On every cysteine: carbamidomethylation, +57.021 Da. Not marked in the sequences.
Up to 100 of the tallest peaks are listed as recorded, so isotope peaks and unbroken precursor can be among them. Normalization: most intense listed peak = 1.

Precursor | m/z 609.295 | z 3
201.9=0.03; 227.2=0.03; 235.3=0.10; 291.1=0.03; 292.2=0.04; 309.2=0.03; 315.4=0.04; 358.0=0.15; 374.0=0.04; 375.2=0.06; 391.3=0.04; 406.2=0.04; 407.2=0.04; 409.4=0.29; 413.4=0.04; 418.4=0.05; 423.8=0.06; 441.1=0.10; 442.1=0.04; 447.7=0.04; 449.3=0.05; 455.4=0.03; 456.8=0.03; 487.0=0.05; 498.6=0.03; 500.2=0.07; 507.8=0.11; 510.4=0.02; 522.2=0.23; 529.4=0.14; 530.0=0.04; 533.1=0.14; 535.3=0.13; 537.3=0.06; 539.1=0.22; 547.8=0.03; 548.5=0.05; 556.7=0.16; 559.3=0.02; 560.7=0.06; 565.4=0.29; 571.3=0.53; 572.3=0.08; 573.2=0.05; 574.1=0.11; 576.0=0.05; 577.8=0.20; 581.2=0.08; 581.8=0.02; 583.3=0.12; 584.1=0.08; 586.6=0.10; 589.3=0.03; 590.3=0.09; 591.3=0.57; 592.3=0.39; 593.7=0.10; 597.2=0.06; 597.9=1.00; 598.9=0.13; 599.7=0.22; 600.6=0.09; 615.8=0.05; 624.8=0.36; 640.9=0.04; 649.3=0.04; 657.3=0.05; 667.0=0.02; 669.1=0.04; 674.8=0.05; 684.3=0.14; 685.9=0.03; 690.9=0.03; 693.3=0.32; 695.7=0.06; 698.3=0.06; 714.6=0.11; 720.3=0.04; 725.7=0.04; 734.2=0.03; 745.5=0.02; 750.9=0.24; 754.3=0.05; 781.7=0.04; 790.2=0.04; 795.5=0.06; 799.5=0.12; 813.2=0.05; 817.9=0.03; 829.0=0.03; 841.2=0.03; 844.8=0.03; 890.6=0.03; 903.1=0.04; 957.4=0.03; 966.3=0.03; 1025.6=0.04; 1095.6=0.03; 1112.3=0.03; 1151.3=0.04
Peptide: NPNDHPHGGGEGKSPIGR (very strong)
Molecular formula: C75H116N28O26; Monoisotopic mass: 1824.8616 Da; Cleavages seen: 9 of 17; Observed mass: 1824.863 Da
Fragment annotation: 571.3 [y17+++], 624.8 [y13++], 750.9 [y15++], 539.1 [y16+++], 556.7 [b11++], 358.0 [y7++], 529.4 [y5], 714.6 [y7], 507.8 [y11++], 441.1 [b4], 957.4 [y10]

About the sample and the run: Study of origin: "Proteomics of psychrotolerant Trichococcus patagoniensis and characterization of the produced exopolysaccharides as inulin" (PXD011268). Source species: Trichococcus patagoniensis. The sample: strain: DSM 18806T; material: cells; treatment: growth at 0 °C; extract: French press lysate, in-gel tryptic digest; fraction: gel slice c. Cleavage enzyme: trypsin. Measured on LTQ Orbitrap (CID). Fragment m/z values are accurate only to about 0.5.